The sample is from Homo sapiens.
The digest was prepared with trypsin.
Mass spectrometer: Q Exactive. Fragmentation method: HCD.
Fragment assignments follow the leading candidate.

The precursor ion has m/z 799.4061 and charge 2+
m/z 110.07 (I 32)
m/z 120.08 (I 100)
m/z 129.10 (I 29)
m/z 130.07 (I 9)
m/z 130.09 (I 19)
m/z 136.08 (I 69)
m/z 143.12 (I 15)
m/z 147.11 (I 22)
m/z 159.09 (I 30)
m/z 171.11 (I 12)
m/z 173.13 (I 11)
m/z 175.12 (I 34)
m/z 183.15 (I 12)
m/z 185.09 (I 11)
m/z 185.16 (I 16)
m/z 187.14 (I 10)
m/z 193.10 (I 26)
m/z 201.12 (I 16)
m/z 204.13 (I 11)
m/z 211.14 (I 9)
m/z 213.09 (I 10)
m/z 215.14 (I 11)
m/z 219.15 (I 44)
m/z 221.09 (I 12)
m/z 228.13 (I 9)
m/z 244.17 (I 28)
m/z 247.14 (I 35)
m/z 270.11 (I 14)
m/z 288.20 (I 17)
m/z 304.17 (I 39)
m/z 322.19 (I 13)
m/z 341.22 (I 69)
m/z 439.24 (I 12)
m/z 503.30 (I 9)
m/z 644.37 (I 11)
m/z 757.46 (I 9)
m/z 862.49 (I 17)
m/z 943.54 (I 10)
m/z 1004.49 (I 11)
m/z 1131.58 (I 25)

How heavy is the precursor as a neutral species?
The m/z less the proton mass (1.00728), all multiplied by 2, is 1596.798 Da.

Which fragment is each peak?
  147.11 y1+
  204.13 y2+
  503.30 y4+
  862.49 y7+
  1131.58 y10+
  247.14 b2+
  304.17 b3+
  129.10 y1-H2O+
  130.09 y1-NH3+
  219.15 a2+
  143.12 int LG-CO
  171.11 int LG
  185.09 int DP-CO
  193.10 int GY-CO
  213.09 int DP
  221.09 int GY
  270.11 int PGD
  120.08 Imm-F
  136.08 Imm-Y
  159.09 Imm-W

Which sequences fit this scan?
FVGYPGDPVYWLGK [secure, 99%]

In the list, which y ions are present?
y1, y2, y4, y7 and y10.

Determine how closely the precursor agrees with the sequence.
Theoretical m/z = 799.4061, thus error = 0.0 ppm.

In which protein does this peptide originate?
Anoctamin-6 (ANO6, Q4KMQ2), residues 576 to 589.